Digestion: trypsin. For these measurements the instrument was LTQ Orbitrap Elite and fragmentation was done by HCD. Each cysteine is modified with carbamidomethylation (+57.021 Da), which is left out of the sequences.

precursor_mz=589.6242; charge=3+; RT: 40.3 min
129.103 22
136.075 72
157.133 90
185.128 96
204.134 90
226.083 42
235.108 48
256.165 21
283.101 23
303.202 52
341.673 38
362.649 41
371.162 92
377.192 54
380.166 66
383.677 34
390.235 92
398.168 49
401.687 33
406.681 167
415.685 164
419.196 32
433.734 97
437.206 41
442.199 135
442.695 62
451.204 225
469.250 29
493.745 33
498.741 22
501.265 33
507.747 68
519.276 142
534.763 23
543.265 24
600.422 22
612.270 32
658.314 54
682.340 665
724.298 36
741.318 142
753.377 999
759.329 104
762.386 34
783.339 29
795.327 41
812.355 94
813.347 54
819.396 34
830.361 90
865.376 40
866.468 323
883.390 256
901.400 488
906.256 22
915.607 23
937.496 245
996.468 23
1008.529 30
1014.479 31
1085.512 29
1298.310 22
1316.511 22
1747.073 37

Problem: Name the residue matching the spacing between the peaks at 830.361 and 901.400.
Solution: They sit 71.039 apart, and that matches alanine (A) (residue mass 71.037).

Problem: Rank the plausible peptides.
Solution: ENGKSNEAAIAYESVGK (0.99)

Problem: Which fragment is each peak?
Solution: 129.10 (y1-H2O), 136.08 (imm. Y), 157.13 (int. AI-CO), 185.13 (int. AI), 204.13 (y2), 226.08 (b2-H2O), 235.11 (int. AY), 256.17 (int. AAI), 283.10 (b3-H2O), 303.20 (y3), 341.67 (y6++), 371.16 (b7-H2O++), 377.19 (y7++), 380.17 (b7++), 390.24 (y4), 406.68 (b8-H2O++), 415.69 (b8++), 433.73 (y8++), 442.20 (b9-H2O++), 442.70 (b9-NH3++), 451.20 (b9++), 469.25 (y9++), 498.74 (b10-H2O++), 501.27 (y5-H2O), 507.75 (b10++), 519.28 (y5), 543.27 (b11++), 612.27 (b6-H2O), 682.34 (y6), 741.32 (b7-H2O), 753.38 (y7), 759.33 (b7), 762.39 (y15++), 812.36 (b8-H2O), 830.36 (b8), 866.47 (y8), 883.39 (b9-H2O), 901.40 (b9), 937.50 (y9), 996.47 (b10-H2O), 1008.53 (y10), 1014.48 (b10), 1085.51 (b11)